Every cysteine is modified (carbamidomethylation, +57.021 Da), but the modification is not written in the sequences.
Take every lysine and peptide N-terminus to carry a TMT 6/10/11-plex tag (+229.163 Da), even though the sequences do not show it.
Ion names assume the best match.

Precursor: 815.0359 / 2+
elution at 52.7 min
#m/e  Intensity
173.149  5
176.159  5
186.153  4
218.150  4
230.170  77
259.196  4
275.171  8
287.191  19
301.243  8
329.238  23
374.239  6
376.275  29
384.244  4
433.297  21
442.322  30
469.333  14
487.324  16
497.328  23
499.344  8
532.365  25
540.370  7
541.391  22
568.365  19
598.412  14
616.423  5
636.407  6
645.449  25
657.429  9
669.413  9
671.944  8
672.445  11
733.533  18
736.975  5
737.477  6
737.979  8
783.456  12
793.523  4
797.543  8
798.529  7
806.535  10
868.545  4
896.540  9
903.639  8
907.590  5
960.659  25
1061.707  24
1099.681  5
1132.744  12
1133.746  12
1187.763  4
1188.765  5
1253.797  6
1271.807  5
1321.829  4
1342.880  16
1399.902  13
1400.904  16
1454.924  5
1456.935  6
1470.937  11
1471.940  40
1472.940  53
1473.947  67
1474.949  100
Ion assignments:
376.275 y1 +K
733.533 y2 +K
903.639 y4 +GI
960.659 y5 +G
1061.707 y6 +T
1132.744 y7 +A
1342.880 y9 +PL
671.944 y9^2+
287.191 b1 +G
384.244 b2 +P
497.328 b3 +L
568.365 b4 +A
669.413 b5 +T
783.456 b7 +GG
896.540 b8 +I
1253.797 b9 +K
259.196 a1
469.333 a3
540.370 a4
868.545 a8
230.170 whole tag
672.445 y9^2+ iso1
1133.746 y7 iso1
Proposed sequence: GPLATGGIKK
Assignment confidence: near certain
Mods: only the fixed ones
Molecular formula: C66[13C]12H136N15[15N]3O18
Calculated monoisotopic mass: 1628.0594 Da
Precursor error: -1.3 ppm
Cleavages seen: 9 of 9
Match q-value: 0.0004
Neutral mass: 1628.057 Da

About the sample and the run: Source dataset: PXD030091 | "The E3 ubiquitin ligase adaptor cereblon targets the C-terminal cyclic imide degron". The study covers Homo sapiens and Bos taurus. Recorded for this sample: strain: MM.1S; material: cells. The digesting enzyme was trypsin. Spectra were recorded on Orbitrap Fusion Lumos using HCD fragmentation.